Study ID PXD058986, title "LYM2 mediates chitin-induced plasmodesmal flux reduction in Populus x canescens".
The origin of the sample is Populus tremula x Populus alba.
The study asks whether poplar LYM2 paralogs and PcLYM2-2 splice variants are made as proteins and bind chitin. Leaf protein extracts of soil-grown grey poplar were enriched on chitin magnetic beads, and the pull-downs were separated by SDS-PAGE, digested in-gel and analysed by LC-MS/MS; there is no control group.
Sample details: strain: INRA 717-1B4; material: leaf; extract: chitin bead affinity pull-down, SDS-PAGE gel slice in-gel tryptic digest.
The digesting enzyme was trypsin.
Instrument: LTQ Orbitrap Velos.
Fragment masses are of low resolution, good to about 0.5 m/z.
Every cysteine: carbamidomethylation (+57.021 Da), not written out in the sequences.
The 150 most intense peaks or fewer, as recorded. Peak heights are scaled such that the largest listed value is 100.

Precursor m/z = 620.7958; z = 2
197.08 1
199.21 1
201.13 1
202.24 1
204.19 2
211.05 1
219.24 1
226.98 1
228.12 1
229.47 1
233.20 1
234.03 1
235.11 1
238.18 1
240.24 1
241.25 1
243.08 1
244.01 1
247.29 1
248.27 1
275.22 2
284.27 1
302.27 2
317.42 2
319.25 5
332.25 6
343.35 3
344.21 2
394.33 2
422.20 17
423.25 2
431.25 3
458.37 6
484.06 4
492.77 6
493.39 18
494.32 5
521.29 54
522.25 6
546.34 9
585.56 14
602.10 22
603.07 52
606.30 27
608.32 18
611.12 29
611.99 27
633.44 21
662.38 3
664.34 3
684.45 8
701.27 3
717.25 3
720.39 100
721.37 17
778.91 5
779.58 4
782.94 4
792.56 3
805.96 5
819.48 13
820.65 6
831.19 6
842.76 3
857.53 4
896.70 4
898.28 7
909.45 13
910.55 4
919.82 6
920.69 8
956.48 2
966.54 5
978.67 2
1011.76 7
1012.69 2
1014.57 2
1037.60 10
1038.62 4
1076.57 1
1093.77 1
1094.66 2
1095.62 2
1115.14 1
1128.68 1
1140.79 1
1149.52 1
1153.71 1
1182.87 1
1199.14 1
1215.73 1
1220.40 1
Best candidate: (-17.03)-QYFVSSDVGAGK, almost certain
Modifications: cyclisation to pyroglutamate on the N-terminus
Elemental formula: C56H81N13O19
Calculated monoisotopic mass: 1239.5772 Da
Share of listed intensity explained: 49%
Backbone bonds with an ion: 8 of 11
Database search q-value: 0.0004
Precursor neutral mass: 1239.577 Da
Peak labels:
- y4, 332.25
- y5, 431.25
- y6, 546.34
- y7, 633.44
- y8, 720.39
- y9, 819.48
- b3, 422.20
- b4, 521.29
- b5, 608.32
- b8, 909.45
- b10, 1037.60
- b11, 1094.66
- a4, 493.39
- b3 isotope, 423.25
- b4 isotope, 522.25
- y8 isotope, 721.37
- y9 isotope, 820.65
- b8 isotope, 910.55
- b10 isotope, 1038.62